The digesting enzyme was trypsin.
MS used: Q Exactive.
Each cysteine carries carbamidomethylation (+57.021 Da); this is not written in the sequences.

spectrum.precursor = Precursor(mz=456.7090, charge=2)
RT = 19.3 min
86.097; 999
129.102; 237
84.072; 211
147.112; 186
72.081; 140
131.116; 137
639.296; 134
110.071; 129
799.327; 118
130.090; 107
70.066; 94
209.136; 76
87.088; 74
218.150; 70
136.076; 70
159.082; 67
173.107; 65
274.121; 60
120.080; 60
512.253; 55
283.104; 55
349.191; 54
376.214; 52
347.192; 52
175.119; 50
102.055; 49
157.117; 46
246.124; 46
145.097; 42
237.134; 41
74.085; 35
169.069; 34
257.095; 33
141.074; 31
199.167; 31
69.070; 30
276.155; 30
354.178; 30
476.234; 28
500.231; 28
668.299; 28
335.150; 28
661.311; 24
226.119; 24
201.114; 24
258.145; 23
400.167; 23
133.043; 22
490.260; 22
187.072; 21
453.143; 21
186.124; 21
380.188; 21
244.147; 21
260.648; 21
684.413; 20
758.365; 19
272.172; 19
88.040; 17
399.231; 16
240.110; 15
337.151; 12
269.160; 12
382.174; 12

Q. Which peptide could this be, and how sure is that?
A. ICYEAEK (99%)

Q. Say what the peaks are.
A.
ion	m/z
imm L/I	86.097
imm E	102.055
y1-H2O	129.102
imm C(cam)	133.043
imm Y	136.076
y1	147.112
a2	246.124
y2-H2O	258.145
b2	274.121
y2	276.155
y3	347.192
y6^2	400.167
internal CYE	453.143
y4	476.234
y5	639.296
y6	799.327

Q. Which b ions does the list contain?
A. b2.